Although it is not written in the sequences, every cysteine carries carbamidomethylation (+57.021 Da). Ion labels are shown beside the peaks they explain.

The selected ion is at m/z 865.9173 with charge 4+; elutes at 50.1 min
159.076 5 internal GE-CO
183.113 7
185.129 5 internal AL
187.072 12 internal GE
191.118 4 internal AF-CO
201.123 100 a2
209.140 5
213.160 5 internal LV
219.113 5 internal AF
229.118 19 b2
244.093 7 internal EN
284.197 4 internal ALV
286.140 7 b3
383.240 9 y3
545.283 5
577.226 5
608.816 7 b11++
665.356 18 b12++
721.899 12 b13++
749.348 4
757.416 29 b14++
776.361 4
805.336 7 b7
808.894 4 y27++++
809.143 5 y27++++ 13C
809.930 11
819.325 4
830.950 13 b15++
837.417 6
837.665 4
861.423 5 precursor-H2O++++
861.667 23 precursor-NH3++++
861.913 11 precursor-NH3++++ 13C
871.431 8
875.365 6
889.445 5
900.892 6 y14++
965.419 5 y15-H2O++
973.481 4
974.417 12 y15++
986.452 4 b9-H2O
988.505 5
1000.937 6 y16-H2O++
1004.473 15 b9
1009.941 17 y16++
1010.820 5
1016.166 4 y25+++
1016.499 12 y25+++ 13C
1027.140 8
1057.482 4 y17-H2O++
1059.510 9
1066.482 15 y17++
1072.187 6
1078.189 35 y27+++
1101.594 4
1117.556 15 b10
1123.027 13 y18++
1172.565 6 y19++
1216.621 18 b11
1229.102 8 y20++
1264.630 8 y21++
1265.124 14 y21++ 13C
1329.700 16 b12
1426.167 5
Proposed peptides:
#1 DLGEENFKALVLIAFAQYLQQCPFEDHVK and a calcium ion in place of two protons (+37.947 Da), position not fixed by the fragments - tentative

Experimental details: Sample conditions: material: plasma. The proteins had been digested by trypsin. Fragmentation was carried out by HCD.